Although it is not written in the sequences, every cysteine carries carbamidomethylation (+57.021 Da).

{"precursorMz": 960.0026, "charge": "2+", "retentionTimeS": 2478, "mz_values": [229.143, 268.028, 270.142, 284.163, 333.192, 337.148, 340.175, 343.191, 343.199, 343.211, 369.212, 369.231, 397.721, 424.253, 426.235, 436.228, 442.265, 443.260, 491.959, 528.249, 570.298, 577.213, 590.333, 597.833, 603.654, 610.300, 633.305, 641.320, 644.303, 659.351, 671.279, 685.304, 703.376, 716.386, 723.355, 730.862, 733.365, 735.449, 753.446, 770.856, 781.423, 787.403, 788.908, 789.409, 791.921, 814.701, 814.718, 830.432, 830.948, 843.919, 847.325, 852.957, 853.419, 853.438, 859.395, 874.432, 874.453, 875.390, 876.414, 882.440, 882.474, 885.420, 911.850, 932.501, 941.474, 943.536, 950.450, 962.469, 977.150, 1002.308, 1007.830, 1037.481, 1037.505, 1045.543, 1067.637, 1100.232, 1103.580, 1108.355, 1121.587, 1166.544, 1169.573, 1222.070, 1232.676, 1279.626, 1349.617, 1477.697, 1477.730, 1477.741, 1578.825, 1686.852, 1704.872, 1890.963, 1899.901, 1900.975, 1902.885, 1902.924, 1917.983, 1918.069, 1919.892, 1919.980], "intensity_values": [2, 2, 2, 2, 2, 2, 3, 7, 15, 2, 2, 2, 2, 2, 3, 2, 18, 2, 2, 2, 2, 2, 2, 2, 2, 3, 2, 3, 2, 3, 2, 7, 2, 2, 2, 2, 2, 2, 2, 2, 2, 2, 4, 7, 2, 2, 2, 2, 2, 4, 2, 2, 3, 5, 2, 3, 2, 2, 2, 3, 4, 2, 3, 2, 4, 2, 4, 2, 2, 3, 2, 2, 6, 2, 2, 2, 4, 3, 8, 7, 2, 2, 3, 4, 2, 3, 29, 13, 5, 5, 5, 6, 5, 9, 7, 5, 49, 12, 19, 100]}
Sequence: TIQVPTLEYSQNGNNLK [99%]
PTMs: none | Elemental formula: C83H135N23O29 | Precursor error: +5.8 ppm | Intensity explained: 24% | Backbone bonds with an ion: 9 of 16 | Taxon: Chryseobacterium nematophagum | Precursor neutral mass: 1917.991 Da
Fragment matches: 343.20 -> b3, 424.25 -> b4-H2O, 426.24 -> internal-QVPT, 442.27 -> b4, 659.35 -> y6, 730.86 -> y13-NH3++, 735.45 -> b7-H2O, 753.45 -> b7, 787.40 -> y7, 788.91 -> y14++, 789.41 -> y14++ iso1, 843.92 -> y15-H2O++, 874.43 -> y8, 1037.51 -> y9, 1045.54 -> b9, 1166.54 -> y10, 1279.63 -> y11, 1477.73 -> y13, 1686.85 -> y15-H2O, 1704.87 -> y15

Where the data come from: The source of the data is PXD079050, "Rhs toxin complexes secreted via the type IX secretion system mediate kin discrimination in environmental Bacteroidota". Sample: Chryseobacterium nematophagum. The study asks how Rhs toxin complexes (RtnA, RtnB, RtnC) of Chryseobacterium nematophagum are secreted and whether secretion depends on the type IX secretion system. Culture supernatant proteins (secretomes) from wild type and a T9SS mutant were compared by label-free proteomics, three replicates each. Recorded for this sample: material: culture supernatant (secreted proteins); time: overnight culture; extract: TCA precipitation. Peptides were produced with trypsin as the protease. Spectra from timsTOF HT.